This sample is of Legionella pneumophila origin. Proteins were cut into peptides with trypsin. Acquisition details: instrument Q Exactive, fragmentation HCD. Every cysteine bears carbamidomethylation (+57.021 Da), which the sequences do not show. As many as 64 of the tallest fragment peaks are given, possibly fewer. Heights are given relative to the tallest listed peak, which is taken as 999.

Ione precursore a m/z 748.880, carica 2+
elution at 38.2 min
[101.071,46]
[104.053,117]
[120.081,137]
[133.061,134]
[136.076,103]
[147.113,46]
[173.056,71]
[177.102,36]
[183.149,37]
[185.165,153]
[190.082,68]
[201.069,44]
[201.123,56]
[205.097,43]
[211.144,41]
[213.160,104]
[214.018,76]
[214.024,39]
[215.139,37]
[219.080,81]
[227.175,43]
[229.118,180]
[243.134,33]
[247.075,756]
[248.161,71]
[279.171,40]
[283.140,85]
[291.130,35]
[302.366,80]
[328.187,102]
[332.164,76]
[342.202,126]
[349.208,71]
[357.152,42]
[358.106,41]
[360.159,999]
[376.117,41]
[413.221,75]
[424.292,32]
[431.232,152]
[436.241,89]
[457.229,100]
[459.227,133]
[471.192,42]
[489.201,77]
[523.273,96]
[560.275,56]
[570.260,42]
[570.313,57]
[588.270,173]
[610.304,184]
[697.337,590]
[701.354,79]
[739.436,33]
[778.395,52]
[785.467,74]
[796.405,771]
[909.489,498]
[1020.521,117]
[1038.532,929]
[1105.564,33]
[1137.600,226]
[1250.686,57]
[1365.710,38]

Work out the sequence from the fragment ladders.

For precursor m/z 748.880 and charge 2+: neutral mass 1495.745 Da.

In the y series, reading runs from the C-terminus and begins at water plus a proton (19.018):
y1 147.113: +128.095 = K
y2 248.161: +101.048 = T
y3 349.208: +101.047 = T
y4 436.241: +87.033 = S
y5 523.273: +87.032 = S
y6 610.304: +87.031 = S
y7 697.337: +87.033 = S
y8 796.405: +99.068 = V
y9 909.489: +113.084 = L/I
y10 1038.532: +129.043 = E
y11 1137.600: +99.068 = V
y12 1250.686: +113.086 = L/I
y13 1365.710: +115.024 = D
What is left from the last y ion to MH+: 131.04 = M

b series from the N-terminal end, starting value H+ (1.007):
b2 247.075: +246.068 = a gap that could be D + M
b3 360.159: +113.084 = L/I
b4 459.227: +99.068 = V
b5 588.270: +129.043 = E
b6 701.354: +113.084 = L/I

Assigned peptide MDLVEIVSSSSTTK, theoretical mass 1495.744 Da. Telling L from I takes more than these masses.

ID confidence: 99%
Interpreted peaks:
imm. M: 104.05
y1: 147.11
int. LV-CO: 185.17
int. DL-CO: 201.12
int. LV: 213.16
int. EI-CO: 215.14
a2: 219.08
int. DL: 229.12
int. EI: 243.13
b2: 247.08
y2: 248.16
int. DLV: 328.19
a3: 332.16
int. LVE: 342.20
y3: 349.21
b3: 360.16
a4: 431.23
y4: 436.24
int. DLVE: 457.23
b4: 459.23
y5: 523.27
a5: 560.28
b5-H2O: 570.26
b5: 588.27
y6: 610.30
y7: 697.34
b6: 701.35
y8-H2O: 778.40
y8: 796.41
y9: 909.49
y10-H2O: 1020.52
y10: 1038.53
y11: 1137.60
y12: 1250.69
y13: 1365.71